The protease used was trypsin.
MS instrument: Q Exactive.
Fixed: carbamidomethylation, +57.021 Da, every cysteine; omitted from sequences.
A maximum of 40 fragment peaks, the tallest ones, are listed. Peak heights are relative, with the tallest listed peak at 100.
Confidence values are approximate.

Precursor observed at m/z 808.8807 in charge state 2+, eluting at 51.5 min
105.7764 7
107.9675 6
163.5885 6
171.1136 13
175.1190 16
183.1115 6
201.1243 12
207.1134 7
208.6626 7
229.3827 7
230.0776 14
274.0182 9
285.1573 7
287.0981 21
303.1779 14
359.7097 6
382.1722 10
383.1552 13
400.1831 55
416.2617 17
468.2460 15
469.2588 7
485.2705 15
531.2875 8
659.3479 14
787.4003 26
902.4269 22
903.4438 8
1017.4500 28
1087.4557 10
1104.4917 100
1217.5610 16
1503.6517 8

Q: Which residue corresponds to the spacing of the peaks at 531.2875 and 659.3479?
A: Gap 128.0604: glutamine (Q), residue mass 128.0586.

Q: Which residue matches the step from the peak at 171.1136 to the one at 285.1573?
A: The two peaks differ by 114.0437; this matches asparagine (N), residue mass 114.0429.

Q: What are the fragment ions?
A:
- y9, 1104.49
- b4, 400.18
- y8, 1017.45
- y6, 787.40
- y7, 902.43
- int(GND), 287.10
- y3, 416.26
- y10, 1217.56
- y1, 175.12
- y2, 303.18
- y5, 659.35
- int(ND), 230.08
- b2, 171.11
- b4-NH3, 383.16
- int(IS), 201.12
- y9-NH3, 1087.46
- b4-H2O, 382.17
- y4, 531.29
- y13, 1503.65
- b3, 285.16
- int(IS-H2O), 183.11

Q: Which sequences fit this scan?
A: LGNDISDDQQDIQR
Match confidence: 99%
Competing matches: none

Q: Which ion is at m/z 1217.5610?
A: m/z 1217.5610 represents y10, namely the last 10 residues (ISDDQQDIQR), charge 1+.

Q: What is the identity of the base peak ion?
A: m/z 1104.4917 is labelled y9, which refers to the last 9 residues (SDDQQDIQR), charge 1+.

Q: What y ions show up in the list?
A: y1, y2, y3, y4, y5, y6, y7, y8, y9, y10 and y13.

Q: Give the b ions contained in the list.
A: b2, b3 and b4.